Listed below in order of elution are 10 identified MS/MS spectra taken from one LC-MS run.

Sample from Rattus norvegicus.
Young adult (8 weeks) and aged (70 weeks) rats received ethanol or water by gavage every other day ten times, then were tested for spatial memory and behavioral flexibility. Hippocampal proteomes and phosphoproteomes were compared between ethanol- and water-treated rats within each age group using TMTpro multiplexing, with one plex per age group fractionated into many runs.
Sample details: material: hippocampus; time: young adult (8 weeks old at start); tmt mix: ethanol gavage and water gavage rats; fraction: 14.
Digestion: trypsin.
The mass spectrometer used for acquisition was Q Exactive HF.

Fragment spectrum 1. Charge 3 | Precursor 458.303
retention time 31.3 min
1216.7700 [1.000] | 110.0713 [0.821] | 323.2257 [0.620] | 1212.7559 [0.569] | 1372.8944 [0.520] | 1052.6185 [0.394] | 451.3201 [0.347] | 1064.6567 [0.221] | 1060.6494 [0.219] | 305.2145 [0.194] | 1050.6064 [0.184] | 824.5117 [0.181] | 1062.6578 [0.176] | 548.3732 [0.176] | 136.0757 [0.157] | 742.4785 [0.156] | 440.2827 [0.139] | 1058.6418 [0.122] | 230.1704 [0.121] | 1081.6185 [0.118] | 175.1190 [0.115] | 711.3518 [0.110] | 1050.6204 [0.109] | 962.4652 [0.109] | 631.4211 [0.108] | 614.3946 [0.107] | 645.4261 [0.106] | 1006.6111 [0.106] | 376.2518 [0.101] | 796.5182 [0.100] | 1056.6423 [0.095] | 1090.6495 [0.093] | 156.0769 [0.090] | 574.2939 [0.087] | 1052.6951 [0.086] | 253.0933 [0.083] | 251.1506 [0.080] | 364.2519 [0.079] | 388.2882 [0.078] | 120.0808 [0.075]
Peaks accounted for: y1 +K(tmtpro) 451.3201, y2 +P 548.3732, y3 +P 645.4261, y4 +P 742.4785, b1 +(tmtpro)-A 376.2518, b3 +VR 631.4211, b3-NH3 614.3946, p 1372.8944, intact tag 305.2145
Likeliest peptide: (tmtpro)-AVRPPPK(tmtpro) [90%]
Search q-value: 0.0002; Source protein: Nucleolar and coiled-body phosphoprotein 1 (Nolc1, P41777); Location: 159-165; Organism: Rattus norvegicus; Residues the ladder does not order: V2-R3

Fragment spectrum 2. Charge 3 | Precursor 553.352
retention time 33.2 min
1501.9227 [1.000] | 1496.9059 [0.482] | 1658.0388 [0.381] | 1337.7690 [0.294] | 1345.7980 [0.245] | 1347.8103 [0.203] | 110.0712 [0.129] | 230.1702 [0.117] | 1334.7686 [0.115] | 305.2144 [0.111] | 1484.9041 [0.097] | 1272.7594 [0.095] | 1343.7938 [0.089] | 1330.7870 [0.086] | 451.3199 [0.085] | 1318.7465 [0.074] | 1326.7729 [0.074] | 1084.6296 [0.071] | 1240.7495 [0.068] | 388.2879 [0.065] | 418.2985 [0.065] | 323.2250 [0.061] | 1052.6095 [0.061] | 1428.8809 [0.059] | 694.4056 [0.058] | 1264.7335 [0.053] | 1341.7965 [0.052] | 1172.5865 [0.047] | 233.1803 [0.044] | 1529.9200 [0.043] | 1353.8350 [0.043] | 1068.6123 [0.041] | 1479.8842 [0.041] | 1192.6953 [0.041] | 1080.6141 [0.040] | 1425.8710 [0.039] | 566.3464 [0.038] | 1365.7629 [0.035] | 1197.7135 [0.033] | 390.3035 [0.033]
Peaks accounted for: y1 +K(tmtpro) 451.3199, y4 +GGE 694.4056, y6 +NK(tmtpro) 1240.7495, b1 +(tmtpro)-L 418.2985, a1 390.3035, p 1658.0388, intact tag 305.2144
Likeliest peptide: (tmtpro)-LNK(tmtpro)GGEK(tmtpro) [90%]
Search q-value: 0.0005; Residues the ladder does not order: N2-K3, G4-E6

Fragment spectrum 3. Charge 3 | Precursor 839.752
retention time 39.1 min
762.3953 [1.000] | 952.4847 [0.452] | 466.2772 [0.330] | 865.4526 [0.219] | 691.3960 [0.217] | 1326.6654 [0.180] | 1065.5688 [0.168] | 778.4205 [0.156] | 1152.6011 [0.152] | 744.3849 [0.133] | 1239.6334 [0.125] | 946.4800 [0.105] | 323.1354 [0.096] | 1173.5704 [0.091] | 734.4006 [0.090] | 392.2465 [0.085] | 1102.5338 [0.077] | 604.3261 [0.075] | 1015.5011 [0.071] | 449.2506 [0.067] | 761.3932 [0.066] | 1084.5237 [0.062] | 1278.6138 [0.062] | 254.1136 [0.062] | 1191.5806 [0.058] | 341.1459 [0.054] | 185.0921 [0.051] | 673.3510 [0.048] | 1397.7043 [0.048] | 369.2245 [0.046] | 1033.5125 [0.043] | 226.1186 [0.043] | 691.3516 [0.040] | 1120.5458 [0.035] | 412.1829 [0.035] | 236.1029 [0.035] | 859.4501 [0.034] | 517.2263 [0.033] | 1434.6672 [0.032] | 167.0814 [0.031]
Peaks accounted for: y3 +PPR 369.2245, y4 +P 466.2772, y7 +SPQ 778.4205, y8 +S 865.4526, y9 +S 952.4847, y10 +L 1065.5688, y11 +S 1152.6011, y12 +S 1239.6334, y13 +S 1326.6654, y14 +A 1397.7043, b1 +(tmtpro)-S 392.2465, b3 +PD 604.3261, b4 +S 691.3516, b5 +A 762.3953, b6 +P 859.4501, b7 +S 946.4800, b8 +S 1033.5125, b9 +S 1120.5458, b10 +A 1191.5806, b11 +S 1278.6138, y4-NH3 449.2506, y7-NH3 761.3932, b4-H2O 673.3510, b5-H2O 744.3849, b8-H2O 1015.5011, b9-H2O 1102.5338, b10-H2O 1173.5704, b13-H2O 1434.6672, a5 734.4006, PS-H2O internal 167.0814, PS internal 185.0921, PQ internal 226.1186, PSSSAS internal 517.2263
Likeliest peptide: (tmtpro)-SPDSAPSSSASSSLSSSPQPPPR [99%]
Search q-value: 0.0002; Source protein: Multiple C2 and transmembrane domain-containing protein 1 (Mctp1, D4ABL6); Location: 147-169; Organism: Rattus norvegicus; Residues the ladder does not order: P2-D3, S17-Q19, P21-R23

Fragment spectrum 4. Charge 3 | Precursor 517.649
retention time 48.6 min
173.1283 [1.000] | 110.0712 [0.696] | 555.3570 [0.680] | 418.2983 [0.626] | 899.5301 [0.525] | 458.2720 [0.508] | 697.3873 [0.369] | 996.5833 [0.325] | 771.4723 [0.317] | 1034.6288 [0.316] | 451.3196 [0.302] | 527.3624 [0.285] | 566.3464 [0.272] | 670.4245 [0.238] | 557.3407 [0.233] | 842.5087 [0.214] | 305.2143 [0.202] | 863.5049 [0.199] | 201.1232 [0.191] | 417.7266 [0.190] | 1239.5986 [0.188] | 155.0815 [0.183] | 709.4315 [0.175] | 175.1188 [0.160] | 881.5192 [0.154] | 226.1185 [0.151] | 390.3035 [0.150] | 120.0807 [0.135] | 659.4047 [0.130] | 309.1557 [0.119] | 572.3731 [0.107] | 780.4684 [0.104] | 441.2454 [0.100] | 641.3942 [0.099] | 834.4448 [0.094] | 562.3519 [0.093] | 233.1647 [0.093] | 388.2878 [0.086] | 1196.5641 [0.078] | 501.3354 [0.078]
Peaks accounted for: y1 +R 175.1188, y4 +PVS 458.2720, y5 +V 557.3407, y6 +L 670.4245, y7 +T 771.4723, y8 +A 842.5087, y9 +G 899.5301, y10 +P 996.5833, b1 +(tmtpro)-L 418.2983, b2 +H 555.3570, b4 +PG 709.4315, b5 +A 780.4684, b6 +T 881.5192, y4-NH3 441.2454, b6-H2O 863.5049, a1 390.3035, a2 527.3624, PG internal 155.0815, PGA internal 226.1185, imm. H 110.0712, intact tag 305.2143
Likeliest peptide: (tmtpro)-LHPGATLVPVSR [99%]
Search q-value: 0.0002; Source protein: Potassium channel tetramerization domain containing 17 (Kctd17, A0A8I6AKZ1); Location: 345-356; Organism: Rattus norvegicus; Residues the ladder does not order: P9-S11

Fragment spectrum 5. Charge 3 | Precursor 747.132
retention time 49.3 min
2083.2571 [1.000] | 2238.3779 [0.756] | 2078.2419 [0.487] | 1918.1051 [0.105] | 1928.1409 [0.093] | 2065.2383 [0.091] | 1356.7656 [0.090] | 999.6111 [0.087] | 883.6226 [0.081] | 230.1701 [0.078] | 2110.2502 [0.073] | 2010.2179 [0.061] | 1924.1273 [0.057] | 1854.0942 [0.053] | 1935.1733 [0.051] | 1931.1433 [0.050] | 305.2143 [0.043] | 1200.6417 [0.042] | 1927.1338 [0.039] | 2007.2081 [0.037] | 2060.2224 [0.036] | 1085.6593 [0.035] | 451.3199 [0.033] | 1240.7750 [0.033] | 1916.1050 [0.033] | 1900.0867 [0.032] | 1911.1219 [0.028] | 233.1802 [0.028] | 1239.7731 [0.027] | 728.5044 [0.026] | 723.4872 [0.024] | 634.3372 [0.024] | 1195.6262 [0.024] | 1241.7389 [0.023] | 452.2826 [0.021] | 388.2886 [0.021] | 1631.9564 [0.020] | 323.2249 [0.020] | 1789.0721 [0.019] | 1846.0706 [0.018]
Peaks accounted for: y1 +K(tmtpro) 451.3199, y2 +K(tmtpro) 883.6226, y5 +LED 1240.7750, b1 +(tmtpro)-F 452.2826, b3 +K(tmtpro)D 999.6111, b5 +LE 1241.7389, b6 +D 1356.7656, b7 +K(tmtpro) 1789.0721, intact tag 305.2143
Likeliest peptide: (tmtpro)-FK(tmtpro)DLEDK(tmtpro)K(tmtpro) [90%]
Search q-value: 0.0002; Source protein: Ubiquitin carboxyl-terminal hydrolase (Usp14, Q5U2N2); Location: 374-381; Organism: Rattus norvegicus; Residues the ladder does not order: K2-D3, L4-E5

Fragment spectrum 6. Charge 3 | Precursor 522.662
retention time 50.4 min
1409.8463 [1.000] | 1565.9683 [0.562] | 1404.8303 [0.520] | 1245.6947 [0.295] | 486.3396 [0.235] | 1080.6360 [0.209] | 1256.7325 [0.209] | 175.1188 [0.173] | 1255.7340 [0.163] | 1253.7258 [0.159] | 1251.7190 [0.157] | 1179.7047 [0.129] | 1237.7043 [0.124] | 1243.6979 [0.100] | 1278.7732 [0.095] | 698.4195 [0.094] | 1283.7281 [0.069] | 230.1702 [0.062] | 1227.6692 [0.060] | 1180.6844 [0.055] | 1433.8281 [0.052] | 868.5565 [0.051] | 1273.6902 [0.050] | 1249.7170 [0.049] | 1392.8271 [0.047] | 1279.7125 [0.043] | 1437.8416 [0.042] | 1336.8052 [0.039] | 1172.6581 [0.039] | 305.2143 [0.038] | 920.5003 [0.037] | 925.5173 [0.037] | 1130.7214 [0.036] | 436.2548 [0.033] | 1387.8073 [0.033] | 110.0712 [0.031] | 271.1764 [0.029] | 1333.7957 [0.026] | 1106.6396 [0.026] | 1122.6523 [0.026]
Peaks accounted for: y1 +R 175.1188, y4 +VVL 486.3396, y6 +PD 698.4195, y7 +K(tmtpro) 1130.7214, b1 +(tmtpro)-M 436.2548, b2 +K(tmtpro) 868.5565, b4 +PD 1080.6360, b5 +V 1179.7047, b6 +V 1278.7732, y2-NH3 271.1764, p 1565.9683, intact tag 305.2143
Likeliest peptide: (tmtpro)-MK(tmtpro)PDVVLR [99%]
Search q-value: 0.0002; Residues the ladder does not order: P3-D4

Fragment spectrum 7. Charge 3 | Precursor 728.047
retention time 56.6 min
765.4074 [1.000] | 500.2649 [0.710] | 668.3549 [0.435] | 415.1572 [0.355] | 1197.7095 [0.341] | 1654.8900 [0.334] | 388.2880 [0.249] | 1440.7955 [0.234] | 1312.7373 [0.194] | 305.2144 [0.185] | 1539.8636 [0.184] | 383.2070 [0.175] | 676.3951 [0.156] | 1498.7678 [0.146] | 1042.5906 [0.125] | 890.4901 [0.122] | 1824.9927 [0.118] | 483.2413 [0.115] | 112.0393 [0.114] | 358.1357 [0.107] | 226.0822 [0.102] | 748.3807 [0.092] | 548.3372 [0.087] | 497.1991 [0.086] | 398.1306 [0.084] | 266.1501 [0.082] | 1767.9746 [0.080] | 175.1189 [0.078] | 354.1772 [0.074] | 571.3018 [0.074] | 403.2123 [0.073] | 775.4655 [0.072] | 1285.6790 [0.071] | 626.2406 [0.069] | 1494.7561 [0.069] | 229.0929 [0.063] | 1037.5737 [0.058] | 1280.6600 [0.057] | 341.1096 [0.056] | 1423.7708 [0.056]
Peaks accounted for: y1 +R 175.1189, y3 +PM 403.2123, y4 +P 500.2649, y5 +A 571.3018, y6 +P 668.3549, y7 +P 765.4074, y7++ 383.2070, y8 +K(tmtpro) 1197.7095, y9 +D 1312.7373, y10 +Q 1440.7955, y11 +V 1539.8636, y12 +D 1654.8900, y13 +L 1767.9746, y14 +G 1824.9927, b3 +(ac)-SNN 358.1357, b4 +G 415.1572, y4-NH3 483.2413, y7-NH3 748.3807, y10-NH3 1423.7708, b2-H2O 226.0822, b3-NH3 341.1096, b4-NH3 398.1306, b6-NH3 626.2406, NN internal 229.0929, PPA internal 266.1501, DK(tmtpro) internal 548.3372, QDK(tmtpro) internal 676.3951, VQDK(tmtpro) internal 775.4655, intact tag 305.2144
Likeliest peptide: (ac)-SNNGLDVQDK(tmtpro)PPAPPMR [99%]
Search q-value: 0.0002; Residues the ladder does not order: S1-N3, P15-M16

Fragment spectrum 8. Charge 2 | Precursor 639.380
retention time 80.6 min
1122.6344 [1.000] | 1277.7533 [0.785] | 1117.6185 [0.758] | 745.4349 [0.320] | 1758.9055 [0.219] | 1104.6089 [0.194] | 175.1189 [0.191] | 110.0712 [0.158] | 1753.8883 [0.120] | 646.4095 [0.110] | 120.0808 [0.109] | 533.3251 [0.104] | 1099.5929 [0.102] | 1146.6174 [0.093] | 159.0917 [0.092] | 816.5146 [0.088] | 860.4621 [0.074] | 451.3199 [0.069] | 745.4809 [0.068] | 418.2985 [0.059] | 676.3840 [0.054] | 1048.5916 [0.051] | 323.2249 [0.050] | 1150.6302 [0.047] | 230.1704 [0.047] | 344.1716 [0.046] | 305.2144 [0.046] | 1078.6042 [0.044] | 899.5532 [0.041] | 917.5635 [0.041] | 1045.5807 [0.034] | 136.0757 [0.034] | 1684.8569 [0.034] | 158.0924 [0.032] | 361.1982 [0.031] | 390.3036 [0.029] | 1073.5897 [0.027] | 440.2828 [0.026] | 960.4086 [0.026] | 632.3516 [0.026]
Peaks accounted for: y1 +R 175.1189, y2 +W 361.1982, y5 +VAT 632.3516, y6 +L 745.4349, y7 +D 860.4621, b1 +(tmtpro)-L 418.2985, b2 +D 533.3251, b3 +L 646.4095, b4 +V 745.4809, b5 +A 816.5146, b6 +T 917.5635, y1-NH3 158.0924, y2-NH3 344.1716, b6-H2O 899.5532, a1 390.3036, p 1277.7533, imm. W 159.0917, intact tag 305.2144
Likeliest peptide: (tmtpro)-LDLVATWR [99%]
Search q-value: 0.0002; Source protein: Potassium voltage-gated channel subfamily KQT member 3 (Kcnq3, O88944); Location: 394-401; Organism: Rattus norvegicus; Residues the ladder does not order: none

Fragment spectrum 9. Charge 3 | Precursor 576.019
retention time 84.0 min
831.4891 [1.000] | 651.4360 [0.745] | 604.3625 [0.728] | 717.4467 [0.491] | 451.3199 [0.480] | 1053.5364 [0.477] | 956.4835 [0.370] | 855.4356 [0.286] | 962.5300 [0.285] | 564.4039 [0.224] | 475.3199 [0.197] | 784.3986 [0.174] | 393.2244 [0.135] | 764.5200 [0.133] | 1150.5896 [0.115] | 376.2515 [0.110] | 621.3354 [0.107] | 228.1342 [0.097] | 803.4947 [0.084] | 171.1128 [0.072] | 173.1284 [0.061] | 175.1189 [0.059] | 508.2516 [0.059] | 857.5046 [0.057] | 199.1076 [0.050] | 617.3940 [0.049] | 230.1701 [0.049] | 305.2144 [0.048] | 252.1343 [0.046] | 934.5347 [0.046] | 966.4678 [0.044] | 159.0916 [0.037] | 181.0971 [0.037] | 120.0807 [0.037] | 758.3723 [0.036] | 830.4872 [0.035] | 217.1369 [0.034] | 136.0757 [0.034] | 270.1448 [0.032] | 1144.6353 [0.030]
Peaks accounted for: y1 +K(tmtpro) 451.3199, y2 +L 564.4039, y3 +S 651.4360, y4 +I 764.5200, b1 +(tmtpro)-A 376.2515, b2 +V 475.3199, b3 +E 604.3625, b4 +L 717.4467, b5 +N 831.4891, b6 +M 962.5300, b8-H2O 1144.6353, a5 803.4947, a6 934.5347, LN internal 228.1342, intact tag 305.2144
Likeliest peptide: (tmtpro)-AVELNMISLK(tmtpro) [99%]
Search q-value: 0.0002; Residues the ladder does not order: none

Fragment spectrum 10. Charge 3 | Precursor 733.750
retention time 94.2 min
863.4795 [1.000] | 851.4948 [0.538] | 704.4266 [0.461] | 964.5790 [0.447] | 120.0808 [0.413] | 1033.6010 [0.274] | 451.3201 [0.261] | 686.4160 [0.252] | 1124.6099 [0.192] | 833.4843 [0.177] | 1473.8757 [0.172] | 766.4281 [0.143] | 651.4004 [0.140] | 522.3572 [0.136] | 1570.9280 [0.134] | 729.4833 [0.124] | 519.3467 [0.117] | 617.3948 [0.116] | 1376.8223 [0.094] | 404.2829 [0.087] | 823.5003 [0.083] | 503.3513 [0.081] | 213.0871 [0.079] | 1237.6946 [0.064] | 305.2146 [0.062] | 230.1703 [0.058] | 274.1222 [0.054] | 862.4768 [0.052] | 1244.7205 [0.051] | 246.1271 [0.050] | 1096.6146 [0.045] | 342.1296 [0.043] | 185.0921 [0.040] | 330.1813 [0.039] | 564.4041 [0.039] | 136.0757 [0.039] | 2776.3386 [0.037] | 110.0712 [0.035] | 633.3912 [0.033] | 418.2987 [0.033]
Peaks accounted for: y1 +K(tmtpro) 451.3201, y2 +A 522.3572, y3 +E 651.4004, y4 +D 766.4281, y5 +P 863.4795, b1 +(tmtpro)-V 404.2829, b2 +V 503.3513, b3 +N 617.3948, b4 +S 704.4266, b5 +F 851.4948, b6 +L 964.5790, b7 +C(cam) 1124.6099, b8 +L 1237.6946, y3-H2O 633.3912, b4-H2O 686.4160, b5-H2O 833.4843, a5 823.5003, a7 1096.6146, PD-CO internal 185.0921, PD internal 213.0871, LC(cam)-CO internal 246.1271, LC(cam) internal 274.1222, PDE internal 342.1296, imm. F 120.0808, intact tag 305.2146
Likeliest peptide: (tmtpro)-VVNSFLC(cam)LVPDEAK(tmtpro) [99%]
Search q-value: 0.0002; Source protein: FHF complex subunit HOOK interacting protein 2A (Fhip2a, D4A3I5); Location: 599-612; Organism: Rattus norvegicus; Residues the ladder does not order: none